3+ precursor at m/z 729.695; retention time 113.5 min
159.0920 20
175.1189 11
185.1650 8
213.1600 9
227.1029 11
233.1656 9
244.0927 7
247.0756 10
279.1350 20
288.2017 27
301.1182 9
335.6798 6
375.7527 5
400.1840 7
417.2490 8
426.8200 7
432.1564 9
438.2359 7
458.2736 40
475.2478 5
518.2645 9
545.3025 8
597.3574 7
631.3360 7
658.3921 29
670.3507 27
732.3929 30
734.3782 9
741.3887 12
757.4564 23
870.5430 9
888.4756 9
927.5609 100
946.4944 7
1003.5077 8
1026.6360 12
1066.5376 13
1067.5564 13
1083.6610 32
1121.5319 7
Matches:
#1 ASGYLELSNWPEVAPDPSVR (prob. 90%)
Monoisotopic mass: 2186.0644 Da
Matched intensity: 24%
Taxon: Mus musculus
Order taken from the database: A1-L7, S8-W10, P11-V13, P15-D16, P17-V19
Ion assignments: 175.1189 [y(1)]; 458.2736 [y(4)]; 670.3507 [y(6)]; 335.6798 [y(6)²⁺]; 741.3887 [y(7)]; 1066.5376 [y(10)]; 734.3782 [b(7)]; 1121.5319 [b(10)]; 159.0920 [Imm-W]
Probable co-eluting peptide: MDQGVGLVLQELR, charge 2, m/z 729.39; its peaks: 247.0756 [b(2)]; 288.2017 [y(2)]; 417.2490 [y(3)]; 432.1564 [b(4)]; 545.3025 [y(4)]; 658.3921 [y(5)]; 757.4564 [y(6)]; 870.5430 [y(7)]; 927.5609 [y(8)]; 1026.6360 [y(9)]

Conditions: Sampled organism(s): Mus musculus. For digestion, trypsin was used. Spectra were acquired by HCD fragmentation; the instrument was Orbitrap Exploris 480.